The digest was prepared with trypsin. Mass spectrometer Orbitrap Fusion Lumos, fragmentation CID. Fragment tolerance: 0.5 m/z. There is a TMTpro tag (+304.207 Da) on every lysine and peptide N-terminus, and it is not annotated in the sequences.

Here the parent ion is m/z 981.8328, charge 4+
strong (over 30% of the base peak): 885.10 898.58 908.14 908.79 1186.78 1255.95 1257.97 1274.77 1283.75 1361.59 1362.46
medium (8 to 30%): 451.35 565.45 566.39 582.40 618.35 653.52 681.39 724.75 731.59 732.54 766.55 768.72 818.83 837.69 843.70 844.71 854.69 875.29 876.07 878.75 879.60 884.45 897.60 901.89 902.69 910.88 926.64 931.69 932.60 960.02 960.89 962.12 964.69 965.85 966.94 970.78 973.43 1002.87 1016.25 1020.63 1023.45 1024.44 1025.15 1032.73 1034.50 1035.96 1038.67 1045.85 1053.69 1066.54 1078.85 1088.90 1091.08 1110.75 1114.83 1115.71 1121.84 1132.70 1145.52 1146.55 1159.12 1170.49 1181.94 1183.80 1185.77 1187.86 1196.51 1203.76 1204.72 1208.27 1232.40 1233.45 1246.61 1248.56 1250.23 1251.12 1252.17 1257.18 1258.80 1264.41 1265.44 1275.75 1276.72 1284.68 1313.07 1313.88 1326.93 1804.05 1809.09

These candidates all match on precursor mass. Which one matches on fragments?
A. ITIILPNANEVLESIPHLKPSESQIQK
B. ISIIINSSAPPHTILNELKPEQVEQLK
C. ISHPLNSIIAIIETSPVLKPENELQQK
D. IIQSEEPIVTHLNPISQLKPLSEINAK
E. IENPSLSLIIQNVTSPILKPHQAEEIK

The peptide is ISIIINSSAPPHTILNELKPEQVEQLK (B). For the b and y ions, the match counts are 5 for A, 22 for B, 11 for C, 14 for D and 11 for E.

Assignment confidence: 0.99
Peak annotations: y1 (451.35), b3 (618.35), b4 (731.59), b4 isotope (732.54), b13++ (818.83), b14++ (875.29), y18+++ (908.14), b15++ or y19+++ (931.69), b7 (1045.85), y13++ (1088.90), b8 (1132.70), y14++ (1145.52), b9-H2O (1185.77), b9-NH3 or y15-H2O++ (1186.78), b9 (1203.76), b9 isotope (1204.72), y16++ (1264.41), y8 (1274.77), y8 isotope (1275.75), b10-NH3 (1283.75), b10-NH3 isotope (1284.68), y17++ (1313.07), y18++ (1361.59)